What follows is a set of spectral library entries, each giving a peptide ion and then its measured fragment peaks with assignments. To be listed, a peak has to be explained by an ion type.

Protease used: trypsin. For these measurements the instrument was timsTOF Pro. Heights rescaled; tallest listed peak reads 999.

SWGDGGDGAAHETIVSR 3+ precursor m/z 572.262
246.12 | 120 (a2)
262.15 | 40 (y2)
412.22 | 28 (y7-18(2+))
474.30 | 75 (y4)
481.24 | 30 (internal-HETI)
492.26 | 92 (y9(2+))
520.78 | 72 (y10(2+))
575.35 | 274 (y5)
683.82 | 58 (y14-18(2+))
686.38 | 35 (y6-18)
704.39 | 303 (y6)
712.33 | 52 (y15-18(2+))
712.83 | 80 (y15-17(2+))
841.45 | 482 (y7)
912.49 | 380 (y8)
983.53 | 86 (y9)
1040.56 | 91 (y10)
1269.61 | 197 (y13)
1384.65 | 155 (y14)
1441.66 | 999 (y15)
Estimated probability: 0.99

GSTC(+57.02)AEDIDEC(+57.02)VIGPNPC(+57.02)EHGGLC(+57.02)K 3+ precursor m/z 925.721
228.10 | 19 (b3-18)
388.13 | 35 (b4-18)
406.14 | 53 (b4)
459.16 | 44 (b5-18)
462.16 | 20 (internal-TC(+57.02)AE)
477.18 | 38 (b5)
578.22 | 19 (a6)
588.21 | 39 (b6-18)
606.22 | 122 (b6)
671.33 | 21 (y6)
703.23 | 21 (b7-18)
721.24 | 73 (b7)
816.32 | 39 (b8-18)
834.33 | 81 (b8)
913.90 | 21 (y16(2+))
949.35 | 17 (b9)
1057.45 | 127 (y9)
1268.55 | 179 (y11)
1325.57 | 551 (y12)
1337.50 | 22 (b12)
1438.65 | 156 (y13)
1450.57 | 20 (b13)
1537.71 | 34 (y14)
1697.75 | 55 (y15)
1941.81 | 295 (y17)
2054.90 | 201 (y18)
2169.93 | 326 (y19)
2280.94 | 40 (y20-18)
2298.97 | 543 (y20)
2351.98 | 21 (y21-18)
2370.01 | 646 (y21)
2513.02 | 21 (y22-17)
2530.04 | 494 (y22)
2613.07 | 194 (y23-18)
2631.09 | 295 (y23)
2775.14 | 999 (precursor)
Estimated probability: 0.99

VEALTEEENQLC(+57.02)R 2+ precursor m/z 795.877
229.12 | 110 (b2)
300.15 | 332 (b3)
335.15 | 92 (y2)
385.24 | 96 (a4)
413.24 | 84 (b4)
415.22 | 34 (internal-EALT)
448.23 | 167 (y3)
496.27 | 75 (b5-18)
514.28 | 80 (b5)
576.29 | 112 (y4)
625.32 | 63 (b6-18)
643.33 | 77 (b6)
673.31 | 102 (y5-17)
690.33 | 269 (y5)
754.36 | 39 (b7-18)
772.37 | 47 (b7)
802.34 | 31 (y6-17)
819.37 | 380 (y6)
901.41 | 34 (b8)
948.42 | 480 (y7)
1059.45 | 30 (y8-18)
1060.44 | 64 (y8-17)
1160.49 | 145 (y9-18)
1178.51 | 999 (y9)
1273.58 | 72 (y10-18)
1291.59 | 288 (y10)
1344.61 | 234 (y11-18)
1362.63 | 352 (y11)
1473.66 | 76 (y12-18)
1491.67 | 84 (y12)
Estimated probability: 0.99

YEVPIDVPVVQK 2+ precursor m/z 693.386
265.12 | 24 (a2)
293.11 | 215 (b2)
326.17 | 21 (internal-EVP)
392.18 | 57 (b3)
425.24 | 55 (internal-VPID)
449.27 | 20 (y8(2+))
522.29 | 27 (internal-PIDVP)
547.33 | 26 (y10(2+))
570.36 | 294 (y5)
669.43 | 107 (y6)
784.45 | 208 (y7)
994.59 | 999 (y9)
1093.65 | 29 (y10)
Estimated probability: 0.99